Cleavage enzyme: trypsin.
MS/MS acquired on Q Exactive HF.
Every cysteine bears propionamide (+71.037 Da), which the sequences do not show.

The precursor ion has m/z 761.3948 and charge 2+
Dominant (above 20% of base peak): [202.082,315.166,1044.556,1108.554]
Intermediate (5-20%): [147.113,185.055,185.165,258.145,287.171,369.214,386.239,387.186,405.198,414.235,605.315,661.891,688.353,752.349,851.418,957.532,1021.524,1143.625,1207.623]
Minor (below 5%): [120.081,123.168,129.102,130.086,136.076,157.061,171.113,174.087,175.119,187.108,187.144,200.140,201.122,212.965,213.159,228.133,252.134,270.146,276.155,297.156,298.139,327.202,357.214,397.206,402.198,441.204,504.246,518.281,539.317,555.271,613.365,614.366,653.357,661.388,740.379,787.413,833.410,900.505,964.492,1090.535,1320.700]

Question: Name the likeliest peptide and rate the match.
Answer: SNLVSGLVM[Oxidation]SIEEK
Probability: 99%

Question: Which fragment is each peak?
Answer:
147.113 y1
276.155 y2
405.198 y3
518.281 y4
605.315 y5
752.349 y6
851.418 y7
964.492 y8
1021.524 y9
1108.554 y10
1207.623 y11
1320.700 y12
202.082 b2
315.166 b3
414.235 b4
129.102 y1-H2O
130.086 y1-NH3
258.145 y2-H2O
387.186 y3-H2O
688.353 y6-CH4SO
833.410 y7-H2O
900.505 y8-CH4SO
1044.556 y10-CH4SO
1090.535 y10-H2O
1143.625 y11-CH4SO
185.055 b2-NH3
297.156 b3-H2O
298.139 b3-NH3
397.206 b4-NH3
653.357 b7-H2O
174.087 a2
287.171 a3
386.239 a4
171.113 int(GL)
185.165 int(LV-CO)
187.108 int(VS)
200.140 int(NL-CO)
201.122 int(SI)
213.159 int(LV)
228.133 int(NL)
327.202 int(NLV)
357.214 int(LVSG)

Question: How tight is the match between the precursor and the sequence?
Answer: -0.4 ppm, based on a calculated m/z of 761.3951.

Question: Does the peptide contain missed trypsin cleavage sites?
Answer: Missed sites: 0.